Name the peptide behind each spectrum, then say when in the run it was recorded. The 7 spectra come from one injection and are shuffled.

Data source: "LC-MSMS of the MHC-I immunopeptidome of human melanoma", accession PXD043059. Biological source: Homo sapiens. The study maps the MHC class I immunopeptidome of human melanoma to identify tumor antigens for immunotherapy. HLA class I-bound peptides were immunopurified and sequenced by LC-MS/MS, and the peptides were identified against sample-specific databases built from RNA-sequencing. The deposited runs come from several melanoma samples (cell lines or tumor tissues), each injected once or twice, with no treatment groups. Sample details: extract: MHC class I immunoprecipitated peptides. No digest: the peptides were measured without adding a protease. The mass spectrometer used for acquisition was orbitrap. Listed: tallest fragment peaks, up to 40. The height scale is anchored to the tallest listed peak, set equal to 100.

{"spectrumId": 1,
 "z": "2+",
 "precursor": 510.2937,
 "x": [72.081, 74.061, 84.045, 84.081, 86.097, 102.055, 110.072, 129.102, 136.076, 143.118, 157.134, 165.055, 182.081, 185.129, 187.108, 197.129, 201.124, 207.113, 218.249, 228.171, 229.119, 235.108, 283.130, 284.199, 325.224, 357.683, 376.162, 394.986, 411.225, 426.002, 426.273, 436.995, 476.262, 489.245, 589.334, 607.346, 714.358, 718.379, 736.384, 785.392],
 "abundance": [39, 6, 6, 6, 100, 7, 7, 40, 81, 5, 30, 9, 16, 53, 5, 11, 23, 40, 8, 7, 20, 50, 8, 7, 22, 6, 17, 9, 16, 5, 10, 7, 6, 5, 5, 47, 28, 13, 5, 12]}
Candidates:
- IAVEPVKTY (prob. 0.99)
Peak annotations:
y1+ 182.08
y2+ 283.13
y3+ 411.23
y5+ 607.35
y6+ 736.38
b2+ 185.13
b3+ 284.20
y5-H2O+ 589.33
y6-H2O+ 718.38
a2+ 157.13
int. PV 197.13
int. VE-CO 201.12
int. VK 228.17
int. VE 229.12
int. PVK 325.22
int. PVKT 426.27
Imm-V 72.08
Imm-T 74.06
Imm-E-H2O 84.05
Imm-K-NH3 84.08
Imm-L/I 86.10
Imm-E 102.06
Imm-Y 136.08
Apparently also in the isolation window: YAAPQLHGY, charge 2, m/z 510.25; its peaks: b2+ 235.11, y3+ 376.16, y4+ 489.25, y6+ 714.36, y7+ 785.39
Recorded at 55.2 min

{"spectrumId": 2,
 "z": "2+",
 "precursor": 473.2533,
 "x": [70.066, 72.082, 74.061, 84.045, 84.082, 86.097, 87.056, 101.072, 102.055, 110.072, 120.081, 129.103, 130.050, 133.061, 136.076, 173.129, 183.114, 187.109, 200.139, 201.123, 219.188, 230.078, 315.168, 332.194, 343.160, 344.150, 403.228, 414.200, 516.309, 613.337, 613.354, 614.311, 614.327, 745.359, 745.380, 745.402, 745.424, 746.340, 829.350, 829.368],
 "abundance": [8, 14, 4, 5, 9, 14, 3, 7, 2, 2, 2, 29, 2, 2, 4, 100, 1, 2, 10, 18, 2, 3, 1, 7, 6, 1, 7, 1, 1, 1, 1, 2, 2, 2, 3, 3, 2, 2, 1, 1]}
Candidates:
- TVNDIAKAN (prob. 0.99)
Peak annotations:
y1+ 133.06
y3+ 332.19
y4+ 403.23
y5+ 516.31
y7+ 745.38
b2+ 201.12
b3+ 315.17
b6+ 614.31
y6-H2O+ 613.34
b2-H2O+ 183.11
a1+ 74.06
a2+ 173.13
int. AK 200.14
int. ND 230.08
int. NDI 343.16
int. NDIA 414.20
Imm-V 72.08
Imm-K-NH3 84.08
Imm-L/I 86.10
Imm-N 87.06
Recorded at 29.6 min

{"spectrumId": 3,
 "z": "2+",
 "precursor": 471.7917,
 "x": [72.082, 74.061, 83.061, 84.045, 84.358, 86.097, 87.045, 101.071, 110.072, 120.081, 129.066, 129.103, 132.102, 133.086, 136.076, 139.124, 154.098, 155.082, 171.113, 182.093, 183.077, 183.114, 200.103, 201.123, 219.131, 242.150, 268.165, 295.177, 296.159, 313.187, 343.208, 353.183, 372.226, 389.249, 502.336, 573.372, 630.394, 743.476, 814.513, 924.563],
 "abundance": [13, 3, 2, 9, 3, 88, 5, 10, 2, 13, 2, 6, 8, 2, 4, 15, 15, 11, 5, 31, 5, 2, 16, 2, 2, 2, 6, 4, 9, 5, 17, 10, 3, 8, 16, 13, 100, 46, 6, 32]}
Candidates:
- QAIGAIRTL (prob. 0.99)
Peak annotations:
y1+ 132.10
y3+ 389.25
y4+ 502.34
y5+ 573.37
y6+ 630.39
y7+ 743.48
y8+ 814.51
b2+ 200.10
b3+ 313.19
y3-NH3+ 372.23
b2-H2O+ 182.09
b2-NH3+ 183.08
b3-H2O+ 295.18
b3-NH3+ 296.16
b4-NH3+ 353.18
a1+ 101.07
int. GA 129.07
int. IG 171.11
int. AIG 242.15
Imm-T 74.06
Imm-Q-NH3 84.05
Imm-L/I 86.10
Recorded at 61.8 min

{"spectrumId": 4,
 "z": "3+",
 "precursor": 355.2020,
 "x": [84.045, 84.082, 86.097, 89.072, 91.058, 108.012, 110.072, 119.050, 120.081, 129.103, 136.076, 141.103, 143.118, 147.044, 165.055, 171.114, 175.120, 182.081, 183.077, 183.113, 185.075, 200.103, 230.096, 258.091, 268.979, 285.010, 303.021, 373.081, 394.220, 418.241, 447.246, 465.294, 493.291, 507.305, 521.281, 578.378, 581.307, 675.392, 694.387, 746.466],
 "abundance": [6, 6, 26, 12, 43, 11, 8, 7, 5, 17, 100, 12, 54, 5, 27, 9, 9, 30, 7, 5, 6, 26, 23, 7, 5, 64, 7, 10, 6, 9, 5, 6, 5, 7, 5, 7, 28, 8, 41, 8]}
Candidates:
- AVAQLYKDR (prob. 0.99)
Peak annotations:
y1+ 175.12
y3+ 418.24
y4+ 581.31
y5+ 694.39
y7++ 447.25
b2+ 171.11
a2+ 143.12
int. AQ 200.10
Imm-Q-NH3 84.05
Imm-K-NH3 84.08
Imm-L/I 86.10
Imm-Y 136.08
Recorded at 35.4 min

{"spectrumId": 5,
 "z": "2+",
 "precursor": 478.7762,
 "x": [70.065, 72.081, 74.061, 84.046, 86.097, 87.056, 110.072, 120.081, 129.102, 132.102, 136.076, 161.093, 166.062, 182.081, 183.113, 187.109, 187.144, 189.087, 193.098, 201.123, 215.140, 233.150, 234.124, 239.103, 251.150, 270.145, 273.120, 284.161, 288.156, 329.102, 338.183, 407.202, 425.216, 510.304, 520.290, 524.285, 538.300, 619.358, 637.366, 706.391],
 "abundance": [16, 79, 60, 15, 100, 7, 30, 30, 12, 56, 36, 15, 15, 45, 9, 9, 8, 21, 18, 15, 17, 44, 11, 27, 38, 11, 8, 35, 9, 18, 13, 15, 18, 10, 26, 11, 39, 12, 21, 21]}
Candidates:
- IHSSIVSTL (prob. 0.99)
Peak annotations:
y1+ 132.10
y2+ 233.15
b2+ 251.15
b3+ 338.18
b4+ 425.22
b5+ 538.30
b6+ 637.37
y2-H2O+ 215.14
b4-H2O+ 407.20
b5-H2O+ 520.29
a5+ 510.30
int. ST-CO 161.09
int. SI-H2O 183.11
int. VS 187.11
int. ST 189.09
int. SI 201.12
int. SSI-H2O 270.15
int. SSI 288.16
Imm-V 72.08
Imm-T 74.06
Imm-L/I 86.10
Imm-H 110.07
Recorded at 61.6 min

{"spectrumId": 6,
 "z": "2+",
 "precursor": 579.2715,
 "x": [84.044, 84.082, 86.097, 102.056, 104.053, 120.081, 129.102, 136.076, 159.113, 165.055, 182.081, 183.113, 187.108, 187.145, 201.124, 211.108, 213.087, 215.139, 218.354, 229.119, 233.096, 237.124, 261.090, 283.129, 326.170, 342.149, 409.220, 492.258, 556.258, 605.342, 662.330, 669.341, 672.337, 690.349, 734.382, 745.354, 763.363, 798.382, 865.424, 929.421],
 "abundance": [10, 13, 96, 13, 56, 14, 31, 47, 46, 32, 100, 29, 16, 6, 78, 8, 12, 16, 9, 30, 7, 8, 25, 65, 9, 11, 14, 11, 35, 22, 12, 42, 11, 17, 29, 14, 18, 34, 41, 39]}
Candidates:
- EVMEIM(ox)SRF (prob. 0.99)
Peak annotations:
y3+ 409.22
y4+ 556.26
y5+ 669.34
y6+ 798.38
y7+ 929.42
b2+ 229.12
y4-CH4SO+ 492.26
y5-CH4SO+ 605.34
y5-H2O++ 326.17
y6-CH4SO+ 734.38
y7-CH4SO+ 865.42
b2-H2O+ 211.11
b3-H2O+ 342.15
a1+ 102.06
a2+ 201.12
int. ME-CO 233.10
int. ME 261.09
Imm-E-H2O 84.04
Imm-L/I 86.10
Imm-M 104.05
Imm-F 120.08
Recorded at 66.7 min

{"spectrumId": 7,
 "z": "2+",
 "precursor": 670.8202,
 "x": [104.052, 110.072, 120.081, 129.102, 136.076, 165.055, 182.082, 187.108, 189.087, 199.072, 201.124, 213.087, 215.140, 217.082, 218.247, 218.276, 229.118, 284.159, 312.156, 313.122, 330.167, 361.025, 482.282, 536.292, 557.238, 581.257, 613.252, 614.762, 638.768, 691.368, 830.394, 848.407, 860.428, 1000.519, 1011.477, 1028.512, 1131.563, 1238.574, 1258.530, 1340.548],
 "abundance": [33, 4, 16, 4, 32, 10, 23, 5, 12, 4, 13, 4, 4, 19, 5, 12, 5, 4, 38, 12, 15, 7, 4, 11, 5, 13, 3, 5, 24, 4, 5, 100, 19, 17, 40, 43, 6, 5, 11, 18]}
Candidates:
- DTIYPRNPAMY (prob. 0.99)
Peak annotations:
y1+ 182.08
y2+ 313.12
y7+ 848.41
y8+ 1011.48
b2+ 217.08
b3+ 330.17
b7+ 860.43
b9+ 1028.51
b2-H2O+ 199.07
b3-H2O+ 312.16
a2+ 189.09
a9+ 1000.52
int. TI 215.14
int. PRNPA 536.29
Imm-M 104.05
Imm-Y 136.08
Recorded at 64.4 min